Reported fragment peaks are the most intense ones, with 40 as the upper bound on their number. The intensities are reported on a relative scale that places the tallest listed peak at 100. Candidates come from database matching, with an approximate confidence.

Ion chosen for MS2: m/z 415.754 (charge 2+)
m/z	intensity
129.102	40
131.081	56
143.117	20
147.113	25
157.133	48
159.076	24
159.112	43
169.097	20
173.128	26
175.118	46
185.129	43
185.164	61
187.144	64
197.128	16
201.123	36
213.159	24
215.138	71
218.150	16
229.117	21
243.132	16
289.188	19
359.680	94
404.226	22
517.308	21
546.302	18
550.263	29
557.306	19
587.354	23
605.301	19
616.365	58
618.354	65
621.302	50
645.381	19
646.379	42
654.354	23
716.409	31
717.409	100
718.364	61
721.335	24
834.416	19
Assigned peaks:
y1-H2O+: 129.102
y1+: 147.113
a2+: 187.144
b2-H2O+: 197.128
y2-NH3+: 201.123
b2+: 215.138
y2+: 218.150
y3+: 289.188
y6+: 616.365
y7+: 717.409
Proposed sequence: ITDIVAAK 0.75; LTIDVAAK 0.20

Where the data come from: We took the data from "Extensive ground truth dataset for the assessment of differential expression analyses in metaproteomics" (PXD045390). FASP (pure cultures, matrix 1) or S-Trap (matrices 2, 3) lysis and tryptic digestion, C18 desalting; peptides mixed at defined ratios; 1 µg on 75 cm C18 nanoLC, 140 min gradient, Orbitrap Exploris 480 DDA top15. Enzyme: trypsin. Fragment spectra were generated by HCD and measured on Orbitrap Exploris 480.